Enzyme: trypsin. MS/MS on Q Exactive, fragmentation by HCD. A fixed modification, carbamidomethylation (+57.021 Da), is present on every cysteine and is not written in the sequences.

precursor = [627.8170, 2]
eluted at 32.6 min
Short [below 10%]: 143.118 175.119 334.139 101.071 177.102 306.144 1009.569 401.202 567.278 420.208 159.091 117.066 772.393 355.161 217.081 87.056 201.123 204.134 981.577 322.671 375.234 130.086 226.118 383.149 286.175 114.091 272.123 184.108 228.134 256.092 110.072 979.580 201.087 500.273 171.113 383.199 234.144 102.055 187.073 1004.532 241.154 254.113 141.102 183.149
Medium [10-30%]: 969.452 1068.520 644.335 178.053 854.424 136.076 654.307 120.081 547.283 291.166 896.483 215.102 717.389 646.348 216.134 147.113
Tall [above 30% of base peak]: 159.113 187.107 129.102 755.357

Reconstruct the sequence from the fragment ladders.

Neutral precursor mass: 1253.619 Da, from m/z 627.8170 at charge 2+.

The y ladder begins at 19.018 (water plus a proton) and is read from the C-terminus:
y1 147.113: +128.095 = K
y2 234.144: +87.031 = S
y3 291.166: +57.022 = G
y4 420.208: +129.042 = E
y5 567.278: +147.070 = F
y6 654.307: +87.029 = S
y7 755.357: +101.050 = T
y8 854.424: +99.067 = V
y9 969.452: +115.028 = D
y10 1068.520: +99.068 = V
Step from the final y ion to the whole peptide (MH+): 186.11 = a gap that fits S + V (order open)

b-ion series, N-terminus onward, starting at 1.007 (a proton):
b2 187.107: +186.100 = a gap that fits S + V (order open)
b3 286.175: +99.068 = V
b4 401.202: +115.027 = D
b5 500.273: +99.071 = V

So far the sequence reads {186.100}VDVTSFEGSK, with masses in place of the unread parts.

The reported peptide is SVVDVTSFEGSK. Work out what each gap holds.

SV weighs 186.100, for the gap of 186.100.
Its calculated mass is 1253.614 Da, and the precursor gives 1253.619.

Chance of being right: 99%
Matched peaks: 159.113 a(2); 187.107 b(2); 129.102 y(1)-H2O; 755.357 y(7); 969.452 y(9); 1068.520 y(10); 854.424 y(8); 654.307 y(6); 120.081 immonium F; 291.166 y(3); 215.102 internal-VD; 216.134 y(2)-H2O; 147.113 y(1); 334.139 internal-FEG; 401.202 b(4); 567.278 y(5); 420.208 y(4); 201.123 internal-VT; 130.086 y(1)-NH3; 286.175 b(3); 500.273 b(5); 234.144 y(2); 102.055 immonium E; 187.073 internal-EG